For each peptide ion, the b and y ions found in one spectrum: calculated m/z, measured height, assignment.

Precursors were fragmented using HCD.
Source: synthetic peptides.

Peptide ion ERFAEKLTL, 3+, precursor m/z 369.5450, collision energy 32
m/z: 132.102 intensity: 1000 label: y1
m/z: 286.151 intensity: 620 label: b2
m/z: 433.219 intensity: 428 label: b3
m/z: 474.329 intensity: 167 label: y4
m/z: 504.257 intensity: 258 label: b4
m/z: 633.299 intensity: 705 label: b5
m/z: 761.394 intensity: 392 label: b6

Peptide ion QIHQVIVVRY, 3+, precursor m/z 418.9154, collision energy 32
m/z: 254.137 intensity: 28 label: b4 2+
m/z: 303.672 intensity: 6 label: b5 2+
m/z: 338.182 intensity: 70 label: y2
m/z: 379.209 intensity: 188 label: b3
m/z: 437.251 intensity: 374 label: y3
m/z: 507.267 intensity: 112 label: b4
m/z: 536.319 intensity: 1000 label: y4
m/z: 537.333 intensity: 267 label: b9 2+
m/z: 606.336 intensity: 98 label: b5
m/z: 649.403 intensity: 394 label: y5
m/z: 719.420 intensity: 9 label: b6
m/z: 748.472 intensity: 109 label: y6
m/z: 876.530 intensity: 86 label: y7

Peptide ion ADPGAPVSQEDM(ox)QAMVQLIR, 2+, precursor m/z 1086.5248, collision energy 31
m/z: 175.119 intensity: 1000 label: y1
m/z: 288.203 intensity: 328 label: y2
m/z: 341.146 intensity: 284 label: b4
m/z: 401.287 intensity: 249 label: y3
m/z: 412.183 intensity: 704 label: b5
m/z: 529.346 intensity: 460 label: y4
m/z: 628.414 intensity: 246 label: y5
m/z: 759.455 intensity: 341 label: y6
m/z: 823.394 intensity: 181 label: b9
m/z: 830.492 intensity: 459 label: y7
m/z: 880.937 intensity: 839 label: y15 2+
m/z: 993.493 intensity: 738 label: y18 2+
m/z: 1220.613 intensity: 319 label: y10
m/z: 1349.655 intensity: 513 label: y11
m/z: 1564.746 intensity: 528 label: y13
m/z: 1760.867 intensity: 589 label: y15

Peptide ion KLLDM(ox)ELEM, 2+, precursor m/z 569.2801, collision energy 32
m/z: 150.058 intensity: 1000 label: y1
m/z: 242.186 intensity: 47 label: b2
m/z: 279.101 intensity: 97 label: y2
m/z: 309.170 intensity: 41 label: b5 2+
m/z: 355.270 intensity: 154 label: b3
m/z: 373.691 intensity: 112 label: b6 2+
m/z: 430.233 intensity: 9 label: b7 2+
m/z: 470.297 intensity: 143 label: b4
m/z: 617.333 intensity: 138 label: b5
m/z: 746.375 intensity: 914 label: b6
m/z: 859.459 intensity: 502 label: b7
m/z: 988.502 intensity: 393 label: b8